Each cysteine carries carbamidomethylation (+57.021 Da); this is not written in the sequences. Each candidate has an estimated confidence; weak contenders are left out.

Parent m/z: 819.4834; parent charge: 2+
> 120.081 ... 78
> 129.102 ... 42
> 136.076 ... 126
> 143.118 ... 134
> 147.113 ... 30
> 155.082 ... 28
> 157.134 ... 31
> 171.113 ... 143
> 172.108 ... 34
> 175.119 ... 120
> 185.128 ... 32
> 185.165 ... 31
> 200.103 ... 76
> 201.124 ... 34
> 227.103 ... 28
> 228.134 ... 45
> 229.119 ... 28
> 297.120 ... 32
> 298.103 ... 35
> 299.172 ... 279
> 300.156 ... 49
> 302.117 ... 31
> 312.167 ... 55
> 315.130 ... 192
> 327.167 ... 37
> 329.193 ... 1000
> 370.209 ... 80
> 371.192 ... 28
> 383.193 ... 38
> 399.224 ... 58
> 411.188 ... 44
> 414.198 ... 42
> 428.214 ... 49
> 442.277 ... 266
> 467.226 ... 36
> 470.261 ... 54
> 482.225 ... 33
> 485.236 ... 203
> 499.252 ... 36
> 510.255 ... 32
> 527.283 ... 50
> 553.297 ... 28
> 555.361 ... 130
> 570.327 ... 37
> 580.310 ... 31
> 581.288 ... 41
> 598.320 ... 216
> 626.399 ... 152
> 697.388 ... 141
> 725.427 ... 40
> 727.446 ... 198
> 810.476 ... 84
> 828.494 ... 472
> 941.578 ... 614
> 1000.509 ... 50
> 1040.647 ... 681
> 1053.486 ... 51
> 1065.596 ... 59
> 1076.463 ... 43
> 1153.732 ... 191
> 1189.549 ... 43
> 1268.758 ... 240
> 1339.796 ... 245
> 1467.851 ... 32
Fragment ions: y1 +R 175.119, y3 +PG 329.193, y4 +I 442.277, y5 +L 555.361, y6 +A 626.399, y7 +T 727.446, y8 +T 828.494, y9 +I 941.578, y10 +V 1040.647, y11 +I 1153.732, y12 +D 1268.758, y13 +A 1339.796, y14 +Q 1467.851, b2 +AV 171.113, b3 +Q 299.172, b4 +A 370.209, b5 +D 485.236, b6 +I 598.320, b7 +V 697.388, b8 +I 810.476, y3-NH3 312.167, y14-H2O++ 725.427, b5-H2O 467.226, b6-H2O 580.310, b6-NH3 581.288, b11-H2O 1065.596, a2 143.118, a6 570.327, int. PG 155.082, int. AL-CO 157.134, int. QA-CO 172.108, int. AL 185.128, int. QA 200.103, int. DI-CO 201.124, int. VQ 228.134, int. DI 229.119, int. ADI 300.156, int. QAD 315.130, int. ADIV 399.224, int. VQAD 414.198, int. QADI 428.214
Plausible peptides:
1) AVQADIVITTALIPGR [99%]
Chemical formula: C73H128N20O22
Calculated mass: 1636.9512 Da
Precursor error: +0.6 ppm
Matched intensity: 87%
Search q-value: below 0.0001

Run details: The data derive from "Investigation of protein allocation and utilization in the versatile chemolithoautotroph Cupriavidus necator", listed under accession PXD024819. This one is from Cupriavidus necator H16. Recorded for this sample: strain: H16 (DSM 428); genome: GCA_000009285.2; material: whole cells; setting: chemostat steady state; medium: minimal medium, ammonium limitation (fructose carbon source); dilution rate: 0.25 per hour. Protein digestion was performed with trypsin. Recorded with HCD fragmentation (instrument: Q Exactive HF).